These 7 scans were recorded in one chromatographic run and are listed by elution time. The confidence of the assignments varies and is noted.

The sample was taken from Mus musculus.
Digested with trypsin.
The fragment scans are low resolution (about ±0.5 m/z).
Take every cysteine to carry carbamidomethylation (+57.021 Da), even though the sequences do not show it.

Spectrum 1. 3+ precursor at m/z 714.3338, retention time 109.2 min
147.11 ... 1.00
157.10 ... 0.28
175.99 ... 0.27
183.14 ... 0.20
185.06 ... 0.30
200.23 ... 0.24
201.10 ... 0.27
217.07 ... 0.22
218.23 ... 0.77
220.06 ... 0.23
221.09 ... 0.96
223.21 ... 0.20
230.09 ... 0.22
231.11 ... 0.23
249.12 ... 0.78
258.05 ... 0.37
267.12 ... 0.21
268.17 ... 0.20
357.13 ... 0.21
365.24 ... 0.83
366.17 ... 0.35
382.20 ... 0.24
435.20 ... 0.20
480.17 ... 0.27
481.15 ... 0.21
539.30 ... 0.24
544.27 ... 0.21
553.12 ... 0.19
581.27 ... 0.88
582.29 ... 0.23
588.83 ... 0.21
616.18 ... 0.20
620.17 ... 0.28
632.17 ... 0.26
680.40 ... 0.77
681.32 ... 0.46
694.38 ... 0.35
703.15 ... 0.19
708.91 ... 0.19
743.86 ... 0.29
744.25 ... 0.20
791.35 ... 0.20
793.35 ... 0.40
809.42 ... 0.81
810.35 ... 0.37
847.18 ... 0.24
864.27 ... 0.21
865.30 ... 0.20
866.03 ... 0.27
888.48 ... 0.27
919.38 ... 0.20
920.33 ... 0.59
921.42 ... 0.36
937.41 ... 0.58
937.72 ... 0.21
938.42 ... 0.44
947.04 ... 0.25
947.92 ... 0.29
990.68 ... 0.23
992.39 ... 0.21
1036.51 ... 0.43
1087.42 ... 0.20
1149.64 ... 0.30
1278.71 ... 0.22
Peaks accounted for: no assignments
Top candidate: no peptide assigned

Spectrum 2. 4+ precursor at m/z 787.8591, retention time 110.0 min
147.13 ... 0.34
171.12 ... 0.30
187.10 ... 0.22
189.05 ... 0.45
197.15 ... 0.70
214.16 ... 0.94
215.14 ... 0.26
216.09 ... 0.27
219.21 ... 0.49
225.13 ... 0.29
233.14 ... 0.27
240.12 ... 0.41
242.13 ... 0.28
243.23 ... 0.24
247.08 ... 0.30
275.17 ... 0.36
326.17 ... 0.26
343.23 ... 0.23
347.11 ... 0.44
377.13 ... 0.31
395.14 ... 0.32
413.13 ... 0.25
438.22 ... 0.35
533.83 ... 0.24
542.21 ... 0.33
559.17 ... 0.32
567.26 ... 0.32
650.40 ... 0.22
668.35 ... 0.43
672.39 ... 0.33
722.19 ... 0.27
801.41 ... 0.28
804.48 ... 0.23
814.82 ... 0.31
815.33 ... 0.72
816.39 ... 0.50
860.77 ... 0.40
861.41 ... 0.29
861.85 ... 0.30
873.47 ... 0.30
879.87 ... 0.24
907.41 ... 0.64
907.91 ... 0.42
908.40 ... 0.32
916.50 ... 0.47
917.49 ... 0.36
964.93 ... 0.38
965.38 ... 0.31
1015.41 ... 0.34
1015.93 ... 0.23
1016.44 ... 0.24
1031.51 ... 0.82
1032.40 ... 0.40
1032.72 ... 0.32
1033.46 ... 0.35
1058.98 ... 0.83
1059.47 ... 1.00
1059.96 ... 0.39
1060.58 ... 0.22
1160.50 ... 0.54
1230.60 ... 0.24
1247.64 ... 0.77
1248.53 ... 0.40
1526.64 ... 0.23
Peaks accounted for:
- y1 +K, 147.13
- y2 +K, 275.17
- y3 +Y, 438.22
- y4 +E, 567.26
- y5 +T, 668.35
- y6 +F, 815.33
- y7 +T, 916.50
- y8 +N[Deamidated], 1031.51
- y9 +E, 1160.50
- y10 +S, 1247.64
- y22^3+, 907.41
- b2 +QL, 242.13
- b3 +T, 343.23
- b18^2+, 1059.47
- y5-H2O, 650.40
- b2-NH3, 225.13
- b3-NH3, 326.17
- b4-NH3, 413.13
- b6-H2O, 672.39
- b7-H2O, 801.41
- a2, 214.16
- y8 M+1, 1032.40
- y10 M+1, 1248.53
Top candidate: QLTSFIEKGQEMCADYSEN[Deamidated]TFTEYKK
Assignment confidence: strong
Mass error: +0.6 ppm | Explained intensity: 43% | Bonds covered: 13 of 25 | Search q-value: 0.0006 | From protein: Vitamin D-binding protein (Gc, P21614)

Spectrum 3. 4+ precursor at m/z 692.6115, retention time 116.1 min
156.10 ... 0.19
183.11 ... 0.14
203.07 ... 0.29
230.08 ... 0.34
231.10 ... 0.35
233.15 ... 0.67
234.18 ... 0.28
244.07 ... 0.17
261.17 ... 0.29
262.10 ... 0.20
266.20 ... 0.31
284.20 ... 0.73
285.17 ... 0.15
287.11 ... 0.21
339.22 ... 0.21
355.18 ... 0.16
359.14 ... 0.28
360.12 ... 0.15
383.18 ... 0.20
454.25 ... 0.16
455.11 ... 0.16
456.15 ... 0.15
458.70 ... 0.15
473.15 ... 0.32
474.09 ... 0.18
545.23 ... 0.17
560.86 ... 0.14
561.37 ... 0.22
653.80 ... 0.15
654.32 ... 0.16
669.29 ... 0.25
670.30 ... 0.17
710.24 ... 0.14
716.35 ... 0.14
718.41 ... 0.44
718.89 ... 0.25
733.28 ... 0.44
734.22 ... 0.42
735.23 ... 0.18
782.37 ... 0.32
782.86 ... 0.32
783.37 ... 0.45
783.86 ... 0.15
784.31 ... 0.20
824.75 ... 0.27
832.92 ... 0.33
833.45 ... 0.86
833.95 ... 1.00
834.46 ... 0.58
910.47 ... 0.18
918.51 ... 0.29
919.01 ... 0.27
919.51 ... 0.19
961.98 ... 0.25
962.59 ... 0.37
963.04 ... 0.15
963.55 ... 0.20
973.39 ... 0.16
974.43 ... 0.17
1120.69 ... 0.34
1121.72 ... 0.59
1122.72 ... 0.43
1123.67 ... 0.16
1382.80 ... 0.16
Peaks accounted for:
- y2 +HK, 284.20
- y3 +V, 383.18
- y4 +A, 454.25
- y6 +SQ, 669.29
- y7 +L, 782.37
- y8 +K, 910.47
- y10 +PL, 1120.69
- y10^2+, 560.86
- y12^2+ +N[Deamidated]A, 653.80
- y13^2+ +E, 718.41
- y14^2+ +E, 783.37
- y15^2+ +T, 833.45
- y17^2+ +GI, 918.51
- y18^2+ +S, 961.98
- b2 +IF, 261.17
- y2-H2O, 266.20
- a2, 233.15
Top candidate: IFNNGADLSGITEEN[Deamidated]APLKLSQAVHK
Assignment confidence: moderate
Alternative assignments: IFNNGADLSGITEENAPLKLSQ[Deamidated]AVHK, very weak
The doubt is over which residue is modified.

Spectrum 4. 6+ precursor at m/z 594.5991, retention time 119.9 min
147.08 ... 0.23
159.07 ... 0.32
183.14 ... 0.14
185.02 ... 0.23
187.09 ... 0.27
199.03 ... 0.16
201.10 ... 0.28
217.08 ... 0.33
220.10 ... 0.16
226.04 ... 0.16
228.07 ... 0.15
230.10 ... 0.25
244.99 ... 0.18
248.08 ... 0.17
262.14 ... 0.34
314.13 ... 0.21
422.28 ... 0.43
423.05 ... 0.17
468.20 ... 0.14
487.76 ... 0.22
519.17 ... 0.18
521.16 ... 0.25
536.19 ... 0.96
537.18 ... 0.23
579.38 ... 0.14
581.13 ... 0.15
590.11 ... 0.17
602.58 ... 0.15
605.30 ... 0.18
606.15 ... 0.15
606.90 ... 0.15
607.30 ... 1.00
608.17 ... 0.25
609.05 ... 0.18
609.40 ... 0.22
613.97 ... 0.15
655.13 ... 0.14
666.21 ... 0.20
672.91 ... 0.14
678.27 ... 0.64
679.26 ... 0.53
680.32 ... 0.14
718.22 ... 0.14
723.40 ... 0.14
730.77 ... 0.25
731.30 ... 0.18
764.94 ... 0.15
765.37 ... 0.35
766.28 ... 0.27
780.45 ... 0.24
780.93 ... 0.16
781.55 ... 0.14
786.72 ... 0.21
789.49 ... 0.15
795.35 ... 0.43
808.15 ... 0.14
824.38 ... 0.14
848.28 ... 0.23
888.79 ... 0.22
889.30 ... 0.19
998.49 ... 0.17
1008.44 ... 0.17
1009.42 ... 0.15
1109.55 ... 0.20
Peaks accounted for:
- y1 +K, 147.08
- y2 +D, 262.14
- y3 +C, 422.28
- y4 +N, 536.19
- y5 +A, 607.30
- y6 +A, 678.27
- y7 +S, 765.37
- y9 +DE, 1009.42
- b2 +CS, 248.08
- b5 +YDE, 655.13
- b10^2+, 602.58
- b13^2+ +QEV, 780.45
- b20^3+, 795.35
- y4-NH3, 519.17
- b2-H2O, 230.10
- a2, 220.10
- y4 M+1, 537.18
- y5 M+1, 608.17
Top candidate: CSYDEHAKLVQEVTDFAKTCVADESAANCDK selected as M+1
Assignment confidence: very strong
Explained intensity: 41% | Bonds covered: 13 of 30 | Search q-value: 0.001 | From protein: Albumin (Alb, P07724)

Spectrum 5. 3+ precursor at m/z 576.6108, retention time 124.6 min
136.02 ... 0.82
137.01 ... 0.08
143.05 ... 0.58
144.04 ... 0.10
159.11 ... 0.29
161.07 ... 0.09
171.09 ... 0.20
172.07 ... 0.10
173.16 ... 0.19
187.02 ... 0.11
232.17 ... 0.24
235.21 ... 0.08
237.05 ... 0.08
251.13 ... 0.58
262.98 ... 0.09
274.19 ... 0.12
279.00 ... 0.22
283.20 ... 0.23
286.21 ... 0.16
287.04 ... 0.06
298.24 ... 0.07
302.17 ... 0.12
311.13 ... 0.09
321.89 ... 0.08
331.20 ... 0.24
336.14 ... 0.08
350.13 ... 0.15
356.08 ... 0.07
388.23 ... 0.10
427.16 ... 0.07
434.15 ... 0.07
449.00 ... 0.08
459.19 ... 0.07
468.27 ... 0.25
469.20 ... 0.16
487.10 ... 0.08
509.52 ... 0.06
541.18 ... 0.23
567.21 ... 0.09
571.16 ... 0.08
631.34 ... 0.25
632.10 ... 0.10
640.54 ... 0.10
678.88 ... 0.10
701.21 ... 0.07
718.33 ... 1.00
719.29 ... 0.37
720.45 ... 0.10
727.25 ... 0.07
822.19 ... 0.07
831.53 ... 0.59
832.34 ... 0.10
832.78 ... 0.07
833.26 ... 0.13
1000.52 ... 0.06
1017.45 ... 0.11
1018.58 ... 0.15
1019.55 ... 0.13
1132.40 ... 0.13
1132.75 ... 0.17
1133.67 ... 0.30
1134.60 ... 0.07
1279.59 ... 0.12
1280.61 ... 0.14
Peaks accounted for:
- y2 +GR, 232.17
- y3 +V, 331.20
- y4 +H, 468.27
- y5 +Y, 631.34
- y6 +S, 718.33
- y7 +I, 831.53
- y8 +W, 1017.45
- y8^2+, 509.52
- y9^2+ +D, 567.21
- y10 +F, 1279.59
- y10^2+, 640.54
- b2 +VA, 171.09
- b3 +N[Deamidated], 286.21
- y8-NH3, 1000.52
- a2, 143.05
- immonium Y, 136.02
- immonium W, 159.11
- y6 M+1, 719.29
- y7 M+1, 832.34
Top candidate: VAN[Deamidated]YFDWISYHVGR
Assignment confidence: strong
Mass error: +0.1 ppm | Explained intensity: 51% | Bonds covered: 11 of 13 | From protein: Complement factor I (Cfi, Q61129)

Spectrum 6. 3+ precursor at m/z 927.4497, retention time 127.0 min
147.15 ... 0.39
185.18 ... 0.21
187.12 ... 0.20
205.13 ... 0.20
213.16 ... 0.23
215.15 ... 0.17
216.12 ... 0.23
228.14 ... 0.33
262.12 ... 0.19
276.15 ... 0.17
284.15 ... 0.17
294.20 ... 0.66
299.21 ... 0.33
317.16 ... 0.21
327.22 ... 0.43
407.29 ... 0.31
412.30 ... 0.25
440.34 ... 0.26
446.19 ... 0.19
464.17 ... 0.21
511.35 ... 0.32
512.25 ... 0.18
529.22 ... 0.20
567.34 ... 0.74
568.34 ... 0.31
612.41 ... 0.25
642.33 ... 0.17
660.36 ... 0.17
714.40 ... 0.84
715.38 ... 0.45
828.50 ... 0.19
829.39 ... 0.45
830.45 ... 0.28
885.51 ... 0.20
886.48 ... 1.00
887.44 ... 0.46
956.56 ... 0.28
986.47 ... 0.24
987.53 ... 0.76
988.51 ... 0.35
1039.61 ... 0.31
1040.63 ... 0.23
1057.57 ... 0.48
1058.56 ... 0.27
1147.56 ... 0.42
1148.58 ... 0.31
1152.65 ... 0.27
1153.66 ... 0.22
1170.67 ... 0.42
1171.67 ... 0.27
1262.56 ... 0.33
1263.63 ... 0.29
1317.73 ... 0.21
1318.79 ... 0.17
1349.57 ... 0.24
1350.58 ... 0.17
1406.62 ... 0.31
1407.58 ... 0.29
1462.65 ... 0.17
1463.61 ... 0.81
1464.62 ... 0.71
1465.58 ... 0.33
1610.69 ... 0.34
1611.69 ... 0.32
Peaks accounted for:
- y1 +K, 147.15
- y2 +F, 294.20
- y3 +L, 407.29
- y4 +C, 567.34
- y4^2+, 284.15
- y5 +F, 714.40
- y6 +N[Deamidated], 829.39
- y7 +G, 886.48
- y8 +T, 987.53
- y9 +C, 1147.56
- y10 +D, 1262.56
- y11 +S, 1349.57
- y12 +G, 1406.62
- y13 +G, 1463.61
- y14 +F, 1610.69
- b2 +VK, 228.14
- b3 +A, 299.21
- b5 +VL, 511.35
- b6 +T, 612.41
- b9 +SQE, 956.56
- b10 +T, 1057.57
- b10^2+, 529.22
- b11 +L, 1170.67
- y2-H2O, 276.15
- b10-H2O, 1039.61
- b11-H2O, 1152.65
- b12 or b24^2+, 1317.73
- y4 M+1, 568.34
- y5 M+1, 715.38
- y6 M+1, 830.45
- y7 M+1, 887.44
- y8 M+1, 988.51
- b10 M+1, 1058.56
- y9 M+1, 1148.58
- b11 M+1, 1171.67
- y10 M+1, 1263.63
- y11 M+1, 1350.58
- y12 M+1, 1407.58
- y13 M+1, 1464.62
- y14 M+1, 1611.69
Top candidate: VKAVLTSQETLFGGSDCTGN[Deamidated]FCLFK
Assignment confidence: strong
Mass error: +2.7 ppm | Explained intensity: 75% | Bonds covered: 20 of 24 | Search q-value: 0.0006 | From protein: Serotransferrin (Tf, Q921I1)

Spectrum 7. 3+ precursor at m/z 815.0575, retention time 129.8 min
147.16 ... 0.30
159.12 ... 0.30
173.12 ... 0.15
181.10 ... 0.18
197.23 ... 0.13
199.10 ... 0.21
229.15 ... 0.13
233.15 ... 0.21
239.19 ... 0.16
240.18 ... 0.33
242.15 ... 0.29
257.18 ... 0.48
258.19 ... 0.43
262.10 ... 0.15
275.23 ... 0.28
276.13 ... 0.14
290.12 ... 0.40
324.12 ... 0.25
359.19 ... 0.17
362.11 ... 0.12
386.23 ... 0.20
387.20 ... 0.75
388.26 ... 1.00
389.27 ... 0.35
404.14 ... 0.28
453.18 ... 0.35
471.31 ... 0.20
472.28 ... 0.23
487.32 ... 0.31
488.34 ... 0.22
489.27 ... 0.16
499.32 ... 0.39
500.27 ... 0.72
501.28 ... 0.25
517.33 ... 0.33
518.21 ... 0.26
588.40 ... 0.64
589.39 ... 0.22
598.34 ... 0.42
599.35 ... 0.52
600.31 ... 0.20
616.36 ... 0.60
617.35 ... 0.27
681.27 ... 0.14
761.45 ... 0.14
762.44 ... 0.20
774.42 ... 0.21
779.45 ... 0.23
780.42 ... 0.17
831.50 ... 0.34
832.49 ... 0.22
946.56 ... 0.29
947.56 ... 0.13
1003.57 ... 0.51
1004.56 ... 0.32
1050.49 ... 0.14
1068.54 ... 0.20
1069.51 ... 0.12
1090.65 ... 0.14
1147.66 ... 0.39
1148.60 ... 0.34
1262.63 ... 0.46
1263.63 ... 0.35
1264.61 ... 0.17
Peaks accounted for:
- y1 +K, 147.16
- y2 +Q, 275.23
- y3 +L, 388.26
- y4 +V, 487.32
- y5 +T, 588.40
- y6 +W, 774.42
- y7 +G, 831.50
- y8 +N[Deamidated], 946.56
- y9 +G, 1003.57
- y10 +S, 1090.65
- y11 +G, 1147.66
- y12 +D, 1262.63
- b2 +QQ, 257.18
- b3 +F, 404.14
- b4 +L, 517.33
- b5 +V, 616.36
- b6 +Y, 779.45
- b8 +CE, 1068.54
- b2-H2O, 239.19
- b3-H2O, 386.23
- b3-NH3, 387.20
- b4-H2O, 499.32
- b4-NH3, 500.27
- b5-H2O, 598.34
- b5-NH3, 599.35
- b6-H2O, 761.45
- b6-NH3, 762.44
- b8-H2O, 1050.49
- a2, 229.15
- immonium W, 159.12
- y3 M+1, 389.27
- b4-NH3 M+1, 501.28
- y5 M+1, 589.39
- b5-NH3 M+1, 600.31
- b5 M+1, 617.35
- y7 M+1, 832.49
- y8 M+1, 947.56
- y9 M+1, 1004.56
- b8 M+1, 1069.51
- y11 M+1, 1148.60
- y12 M+1, 1263.63
Top candidate: QQFLVYCEIDGSGN[Deamidated]GWTVLQK
Assignment confidence: very strong
Mass error: -0.8 ppm | Explained intensity: 73% | Bonds covered: 18 of 20 | From protein: Fibrinogen gamma chain (Fgg, Q8VCM7)